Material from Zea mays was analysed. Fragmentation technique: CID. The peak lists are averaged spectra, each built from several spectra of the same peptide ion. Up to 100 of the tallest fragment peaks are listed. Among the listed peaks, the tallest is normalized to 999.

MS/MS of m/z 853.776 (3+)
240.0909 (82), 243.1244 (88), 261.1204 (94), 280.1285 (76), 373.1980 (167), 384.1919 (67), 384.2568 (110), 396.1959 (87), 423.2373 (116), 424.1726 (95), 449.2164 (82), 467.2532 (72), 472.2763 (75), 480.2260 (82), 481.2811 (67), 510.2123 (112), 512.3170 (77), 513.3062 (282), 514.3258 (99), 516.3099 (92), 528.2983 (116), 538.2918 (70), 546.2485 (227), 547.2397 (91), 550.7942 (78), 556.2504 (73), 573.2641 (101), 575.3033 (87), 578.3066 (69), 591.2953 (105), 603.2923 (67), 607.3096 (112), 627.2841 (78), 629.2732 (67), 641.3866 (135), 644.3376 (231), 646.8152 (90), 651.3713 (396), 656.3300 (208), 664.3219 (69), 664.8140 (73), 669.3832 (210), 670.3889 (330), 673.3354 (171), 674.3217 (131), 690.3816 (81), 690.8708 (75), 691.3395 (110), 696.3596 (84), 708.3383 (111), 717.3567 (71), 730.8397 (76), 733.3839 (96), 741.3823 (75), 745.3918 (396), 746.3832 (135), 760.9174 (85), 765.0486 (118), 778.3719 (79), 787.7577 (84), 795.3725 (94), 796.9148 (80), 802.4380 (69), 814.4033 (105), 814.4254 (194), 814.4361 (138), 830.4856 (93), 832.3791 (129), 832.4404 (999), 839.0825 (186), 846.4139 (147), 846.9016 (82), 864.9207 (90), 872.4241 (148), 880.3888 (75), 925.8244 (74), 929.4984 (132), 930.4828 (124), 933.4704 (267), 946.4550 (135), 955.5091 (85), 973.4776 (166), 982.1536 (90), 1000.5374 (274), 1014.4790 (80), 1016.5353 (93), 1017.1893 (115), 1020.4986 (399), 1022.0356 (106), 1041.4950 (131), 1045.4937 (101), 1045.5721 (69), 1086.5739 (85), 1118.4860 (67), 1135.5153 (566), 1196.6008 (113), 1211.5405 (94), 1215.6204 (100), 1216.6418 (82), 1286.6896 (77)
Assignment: GLASK[Acetyl]GIYPAVDPLDSTSTMLQPR (75%); alternatively [Acetyl]-GLASKGIYPAVDPLDSTSTMLQPR (20%)
Labelled peaks, taking the likeliest candidate:
832.4404	b8
1135.5153	y10
1020.4986	y9
651.3713	b7-H2O
745.3918	y6
513.3062	y4
1000.5374	b10
933.4704	y8
644.3376	y5
669.3832	b7
656.3300	b13 2+
814.4254	y7-H2O
673.3354	y12 2+
373.1980	y6 2+
814.4361	b8-H2O
641.3866	a7
746.3832	y6 isotope
929.4984	b9
1196.6008	b12-H2O
261.1204	internal-YP
730.8397	y13 2+
664.8140	y12-NH3 2+
538.2918	b6-H2O
664.3219	y12-H2O 2+
1118.4860	y10-NH3
481.2811	b5-H2O